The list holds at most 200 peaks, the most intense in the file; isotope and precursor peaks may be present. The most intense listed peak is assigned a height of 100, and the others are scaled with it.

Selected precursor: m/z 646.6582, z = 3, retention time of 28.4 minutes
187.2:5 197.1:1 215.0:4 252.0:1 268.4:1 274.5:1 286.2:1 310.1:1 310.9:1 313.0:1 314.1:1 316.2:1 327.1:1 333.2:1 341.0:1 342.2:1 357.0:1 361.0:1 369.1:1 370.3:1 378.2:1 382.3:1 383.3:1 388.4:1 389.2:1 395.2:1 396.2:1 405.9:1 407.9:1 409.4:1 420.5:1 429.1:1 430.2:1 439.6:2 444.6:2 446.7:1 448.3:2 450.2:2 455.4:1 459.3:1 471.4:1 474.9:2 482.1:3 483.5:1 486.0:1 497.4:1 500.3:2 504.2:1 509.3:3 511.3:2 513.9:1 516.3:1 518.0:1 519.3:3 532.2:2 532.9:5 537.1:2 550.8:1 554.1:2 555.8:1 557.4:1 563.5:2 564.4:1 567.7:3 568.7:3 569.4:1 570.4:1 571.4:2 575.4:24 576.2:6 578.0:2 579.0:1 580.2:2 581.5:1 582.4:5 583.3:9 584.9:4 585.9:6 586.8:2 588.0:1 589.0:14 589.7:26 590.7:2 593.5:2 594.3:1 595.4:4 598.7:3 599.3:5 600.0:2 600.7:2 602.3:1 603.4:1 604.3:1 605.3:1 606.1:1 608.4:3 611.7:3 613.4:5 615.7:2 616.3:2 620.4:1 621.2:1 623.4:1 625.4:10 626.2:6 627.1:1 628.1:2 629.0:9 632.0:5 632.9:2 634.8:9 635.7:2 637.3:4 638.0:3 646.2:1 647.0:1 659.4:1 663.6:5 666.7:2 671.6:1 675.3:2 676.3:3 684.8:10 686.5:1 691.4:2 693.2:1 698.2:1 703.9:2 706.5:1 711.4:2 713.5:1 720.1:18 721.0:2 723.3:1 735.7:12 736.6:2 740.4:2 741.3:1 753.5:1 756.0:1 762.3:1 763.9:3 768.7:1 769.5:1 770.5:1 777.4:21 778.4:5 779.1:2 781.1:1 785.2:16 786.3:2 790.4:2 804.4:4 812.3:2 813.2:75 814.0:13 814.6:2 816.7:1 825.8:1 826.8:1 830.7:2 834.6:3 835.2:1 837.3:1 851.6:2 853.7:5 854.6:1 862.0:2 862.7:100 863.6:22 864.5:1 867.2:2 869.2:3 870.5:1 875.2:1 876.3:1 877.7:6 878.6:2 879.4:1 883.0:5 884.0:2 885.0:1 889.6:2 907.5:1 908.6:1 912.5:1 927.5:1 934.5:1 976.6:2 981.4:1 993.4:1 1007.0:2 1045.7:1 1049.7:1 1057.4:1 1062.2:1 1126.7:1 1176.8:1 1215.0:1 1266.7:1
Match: TLVADLGAANHLSSEHM[+15.9949]R, very strong
Mods: oxidation on M17
Chemical formula: C80H132N26O28S
Mass error: +5.3 ppm
Explained intensity: 42%
Bond coverage: 12 of 17
Order taken from the database: T1-L2, N10-H11, S14-E15, H16-R18
Ions assigned: y16 2+ at 862.7 | y15 2+ at 813.2 | y16 3+ at 575.4 | y14 2+ at 777.4 | y13 2+ at 720.1 | b12 2+ at 589.0 | y11 2+ at 634.8 | y10 2+ at 599.3 | b6 at 613.4 | a2 at 187.2 | b2 at 215.0 | b6-H2O at 595.4 | b15 2+ at 740.4 | b11 2+ at 532.2 | b9 at 812.3 | y5 at 675.3 | b5 at 500.3

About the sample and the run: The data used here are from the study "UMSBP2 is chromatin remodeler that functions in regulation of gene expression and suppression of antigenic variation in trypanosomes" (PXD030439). Taxon: Trypanosoma brucei. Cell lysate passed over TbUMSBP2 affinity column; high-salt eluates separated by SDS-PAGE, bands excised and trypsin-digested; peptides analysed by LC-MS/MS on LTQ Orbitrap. Recorded for this sample: material: cell lysate; treatment: affinity pull-down with TbUMSBP2 bait; extract: high-salt eluate, SDS-PAGE gel band, tryptic digest. Proteolysis was carried out with trypsin. For these measurements the instrument was LTQ Orbitrap and fragmentation was done by CID. The fragment scans are low resolution (about ±0.5 m/z).